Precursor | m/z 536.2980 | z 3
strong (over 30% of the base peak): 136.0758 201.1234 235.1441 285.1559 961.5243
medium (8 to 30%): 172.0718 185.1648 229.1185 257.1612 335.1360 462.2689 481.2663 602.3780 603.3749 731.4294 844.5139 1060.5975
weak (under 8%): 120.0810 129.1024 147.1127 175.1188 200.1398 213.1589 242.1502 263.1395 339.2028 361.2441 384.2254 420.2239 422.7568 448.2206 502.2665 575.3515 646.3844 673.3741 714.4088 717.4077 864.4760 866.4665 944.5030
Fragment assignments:
m/z 961.5243: y7
m/z 136.0758: Imm-Y
m/z 235.1441: a2
m/z 285.1559: int. GNL
m/z 481.2663: y7^2
m/z 172.0718: int. GN
m/z 602.3780: y4
m/z 335.1360: int. YGN
m/z 185.1648: int. LV-28
m/z 1060.5975: y8
m/z 717.4077: y5
m/z 263.1395: b2
m/z 120.0810: Imm-F
m/z 864.4760: y6
m/z 213.1589: int. LV
m/z 448.2206: int. YGNL
m/z 175.1188: y1
m/z 384.2254: int. GNLV
m/z 944.5030: y7-17
Interpretation: VYGNLVPFDKLWR - 99%
Backbone bonds with an ion: 7 of 12
From protein: DUF2911 domain-containing protein (SAMN05192545_1618, A0ABY0UEU1)
Position in protein: 55-67

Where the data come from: Sample: Maribacter sp. MAR_2009_72. Conditions of this sample: strain: MAR_2009_72 (DSM 29384); material: cells; medium: HaHa_100V with 0.3 g/L casamino acids; treatment: galactose; dose: 2 g/L; time: harvest at OD600 0.25. Enzyme: trypsin. The instrument in this experiment was Q Exactive HF; ions were fragmented by HCD.